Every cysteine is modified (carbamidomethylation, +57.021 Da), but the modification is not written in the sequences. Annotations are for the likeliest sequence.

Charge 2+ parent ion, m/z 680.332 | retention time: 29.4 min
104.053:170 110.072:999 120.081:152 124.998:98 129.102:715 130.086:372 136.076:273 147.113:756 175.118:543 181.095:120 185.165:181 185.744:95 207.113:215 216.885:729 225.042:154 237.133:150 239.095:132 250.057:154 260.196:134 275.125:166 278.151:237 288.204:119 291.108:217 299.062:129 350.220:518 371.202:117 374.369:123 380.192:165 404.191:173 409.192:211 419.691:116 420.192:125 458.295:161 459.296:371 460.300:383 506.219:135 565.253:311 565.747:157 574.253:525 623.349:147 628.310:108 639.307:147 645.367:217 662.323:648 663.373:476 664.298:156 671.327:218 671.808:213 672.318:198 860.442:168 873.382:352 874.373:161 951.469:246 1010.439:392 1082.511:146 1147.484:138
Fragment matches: {"y1+": 147.113, "y2+": 278.151, "y3+": 409.192, "y7+": 873.382, "y8+": 1010.439, "y9+": 1147.484, "y9++": 574.253, "b3+": 350.220, "b8+": 951.469, "b9+": 1082.511, "y1-H2O+": 129.102, "y1-NH3+": 130.086, "y9-H2O++": 565.253, "y9-NH3++": 565.747, "a2+": 185.165, "parent-H2O++": 671.327, "parent-NH3++": 671.808, "internal VH": 237.133, "internal HH": 275.125, "M immonium": 104.053, "H immonium": 110.072, "F immonium": 120.081}
Candidate: IVHHTSFEMMK - secure
Mods: none | Formula: C60H94N16O16S2 | Monoisotopic mass: 1358.6475 Da | Matched intensity: 50% | Protein: Sulfotransferase 1B1 (Sult1b1, Q9QWG7) | Species: Mus musculus | Neutral mass: 1358.649 Da | Stretches of unproven order: I1-V2, T5-E8

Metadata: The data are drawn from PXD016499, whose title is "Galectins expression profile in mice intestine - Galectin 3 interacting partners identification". The biological source of the sample is Mus musculus. Conditions of this sample: strain: C57BL/6; material: jejunum enterocytes. The protein sample was treated with trypsin for digestion. The spectra were recorded with HCD fragmentation.